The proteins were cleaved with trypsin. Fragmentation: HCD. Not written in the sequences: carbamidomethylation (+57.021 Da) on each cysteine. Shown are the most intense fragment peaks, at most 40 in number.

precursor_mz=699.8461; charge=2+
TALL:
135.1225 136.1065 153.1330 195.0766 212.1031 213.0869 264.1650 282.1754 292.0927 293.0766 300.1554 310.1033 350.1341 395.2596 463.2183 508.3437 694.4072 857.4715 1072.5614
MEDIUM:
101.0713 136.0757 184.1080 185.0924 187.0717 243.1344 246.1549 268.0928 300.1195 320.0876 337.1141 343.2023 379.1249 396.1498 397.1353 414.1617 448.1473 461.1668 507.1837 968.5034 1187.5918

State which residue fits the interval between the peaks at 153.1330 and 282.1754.
Subtraction gives 129.0424, which matches the residue mass of glutamate (E) (129.0426).

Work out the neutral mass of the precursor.
1397.678 Da, where the mass equals 2 times (m/z − 1.00728).

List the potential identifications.
NPDSQYGELIEK(+6)
Chance of being right: 99%
Close rivals: none found

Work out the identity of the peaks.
{"y(7)": 857.4715, "y(2)-H2O": 264.1650, "y(6)": 694.4072, "b(2)-NH3": 195.0766, "y(1)": 153.1330, "y(2)": 282.1754, "y(9)": 1072.5614, "b(3)-NH3": 310.1033, "y(4)": 508.3437, "b(2)": 212.1031, "y(1)-H2O": 135.1225, "int(PD)": 213.0869, "int(GEL)": 300.1554, "y(3)": 395.2596, "y(1)-NH3": 136.1065, "int(YGEL)": 463.2183, "int(YGE)": 350.1341, "b(4)": 414.1617, "int(PD-CO)": 185.0924, "y(8)-NH3": 968.5034, "a(2)": 184.1080, "int(GE)": 187.0717, "b(4)-NH3": 397.1353, "y(10)": 1187.5918, "int(PDS)": 300.1195, "imm Q": 101.0713, "imm Y": 136.0757, "int(EL)": 243.1344, "b(4)-H2O": 396.1498}

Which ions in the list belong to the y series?
y1, y2, y3, y4, y6, y7, y9 and y10.

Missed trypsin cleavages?
The peptide contains none.